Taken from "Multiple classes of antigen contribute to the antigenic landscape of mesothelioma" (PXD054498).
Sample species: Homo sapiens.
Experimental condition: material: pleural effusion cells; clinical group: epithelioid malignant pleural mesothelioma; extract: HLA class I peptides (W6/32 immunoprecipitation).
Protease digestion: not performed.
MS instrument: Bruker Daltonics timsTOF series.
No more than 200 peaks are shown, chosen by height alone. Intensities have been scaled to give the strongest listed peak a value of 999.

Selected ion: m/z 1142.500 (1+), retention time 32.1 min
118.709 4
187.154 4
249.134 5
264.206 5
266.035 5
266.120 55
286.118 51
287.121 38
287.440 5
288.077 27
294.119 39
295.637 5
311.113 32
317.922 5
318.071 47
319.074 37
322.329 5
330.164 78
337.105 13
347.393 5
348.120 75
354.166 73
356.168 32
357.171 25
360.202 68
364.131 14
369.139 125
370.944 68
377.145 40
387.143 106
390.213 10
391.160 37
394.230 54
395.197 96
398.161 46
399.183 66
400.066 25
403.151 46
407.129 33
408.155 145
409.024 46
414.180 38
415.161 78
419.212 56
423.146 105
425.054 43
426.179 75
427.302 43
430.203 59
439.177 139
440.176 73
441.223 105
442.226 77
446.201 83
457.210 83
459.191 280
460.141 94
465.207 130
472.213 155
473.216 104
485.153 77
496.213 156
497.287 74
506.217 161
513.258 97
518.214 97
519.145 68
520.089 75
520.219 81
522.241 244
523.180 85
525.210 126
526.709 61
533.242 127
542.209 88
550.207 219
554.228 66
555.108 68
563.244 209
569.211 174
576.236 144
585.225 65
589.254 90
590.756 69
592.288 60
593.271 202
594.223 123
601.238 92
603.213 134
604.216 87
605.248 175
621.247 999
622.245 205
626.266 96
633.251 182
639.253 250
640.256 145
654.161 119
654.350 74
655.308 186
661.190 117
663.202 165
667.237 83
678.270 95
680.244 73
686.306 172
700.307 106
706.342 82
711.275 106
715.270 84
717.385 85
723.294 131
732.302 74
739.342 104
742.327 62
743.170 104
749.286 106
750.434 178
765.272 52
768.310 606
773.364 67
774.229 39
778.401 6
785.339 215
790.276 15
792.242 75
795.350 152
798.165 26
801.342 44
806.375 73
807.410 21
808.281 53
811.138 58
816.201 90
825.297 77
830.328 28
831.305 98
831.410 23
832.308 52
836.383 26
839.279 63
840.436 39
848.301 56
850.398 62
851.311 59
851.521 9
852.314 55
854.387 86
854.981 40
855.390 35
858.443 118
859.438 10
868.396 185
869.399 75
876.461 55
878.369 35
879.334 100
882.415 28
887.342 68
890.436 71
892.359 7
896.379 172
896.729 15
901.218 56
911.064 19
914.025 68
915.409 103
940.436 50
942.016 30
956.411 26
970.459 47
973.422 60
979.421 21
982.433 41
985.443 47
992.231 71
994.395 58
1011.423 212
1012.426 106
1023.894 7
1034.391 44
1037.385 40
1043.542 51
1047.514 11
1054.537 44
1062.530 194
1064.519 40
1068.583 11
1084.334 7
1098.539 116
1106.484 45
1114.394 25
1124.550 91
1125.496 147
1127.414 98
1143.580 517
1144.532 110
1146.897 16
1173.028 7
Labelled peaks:
| m/z | ion |
|---|---|
| 522.241 | y4 |
| 593.271 | y5 +A |
| 850.398 | y7 +EQ |
| 979.421 | y8 +E |
| 550.207 | b4 |
| 621.247 | b5 +A |
| 768.310 | b6 +F |
| 896.379 | b7 +Q |
| 1011.423 | b8 +D |
| 357.171 | y3-H2O |
| 576.236 | y5-NH3 |
| 603.213 | b5-H2O |
| 878.369 | b7-H2O |
| 879.334 | b7-NH3 |
| 994.395 | b8-NH3 |
| 1125.496 | p-NH3 |
| 369.139 | int. EEQ-H2O |
| 387.143 | int. EEQ |
| 391.160 | int. FQD |
| 604.216 | b5-H2O 13C |
| 622.245 | b5 13C |
| 1012.426 | b8 13C |
Interpretation: YEEQAFQDL
Confidence: 75%
Not ruled out: SFEADAFQDL (25%)
Precursor neutral mass: 1141.493 Da